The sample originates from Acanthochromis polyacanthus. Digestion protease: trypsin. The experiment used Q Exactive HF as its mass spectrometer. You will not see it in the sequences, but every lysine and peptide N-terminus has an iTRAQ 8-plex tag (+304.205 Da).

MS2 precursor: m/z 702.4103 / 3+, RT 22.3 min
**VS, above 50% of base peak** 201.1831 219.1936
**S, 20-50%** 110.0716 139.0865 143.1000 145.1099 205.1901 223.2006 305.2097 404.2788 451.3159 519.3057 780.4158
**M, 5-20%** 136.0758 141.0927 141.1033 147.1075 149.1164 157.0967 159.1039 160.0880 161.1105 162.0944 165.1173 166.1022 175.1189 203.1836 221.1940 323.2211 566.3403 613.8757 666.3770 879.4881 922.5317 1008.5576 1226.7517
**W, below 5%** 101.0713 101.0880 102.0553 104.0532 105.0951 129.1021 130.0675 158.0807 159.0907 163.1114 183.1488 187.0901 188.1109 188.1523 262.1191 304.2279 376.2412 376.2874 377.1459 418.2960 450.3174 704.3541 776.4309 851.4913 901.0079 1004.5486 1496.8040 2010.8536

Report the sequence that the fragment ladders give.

The precursor's neutral mass is 2104.209 Da, given m/z 702.4103 and charge 3+.

y series, read from the C-terminus, beginning at water plus a proton (19.018):
y1 451.3159: +432.2981 = K(+304.21)
y2 566.3403: +115.0244 = D
y(n) 1226.7517: +660.4114 = a gap that this step does not resolve
Intact peptide (MH+) less the final y ion: 878.46 = a gap that this step does not resolve

We read the b series from the N-terminus, starting from a proton (1.007):
b1 404.2788: +403.2715 = V with the terminal +304.21
b2 519.3057: +115.0269 = D
b3 666.3770: +147.0713 = F
b4 780.4158: +114.0388 = N
b5 879.4881: +99.0723 = V

From these steps alone: VDFNV(660.4114 Da)DK.

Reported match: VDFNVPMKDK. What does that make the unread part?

- PMK[iTRAQ8plex]: calculated 660.394, observed 660.4114
Total: 2104.212 Da calculated, 2104.209 Da from the precursor.

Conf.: confident
What each peak is:
104.0532 → imm(M)
305.2097 → tag ion
376.2874 → a1
377.1459 → int DFN
404.2788 → b1
451.3159 → y1
519.3057 → b2
566.3403 → y2
613.8757 → y5^2
666.3770 → b3
776.4309 → int PMKD
780.4158 → b4
851.4913 → y9^2
879.4881 → b5
1226.7517 → y5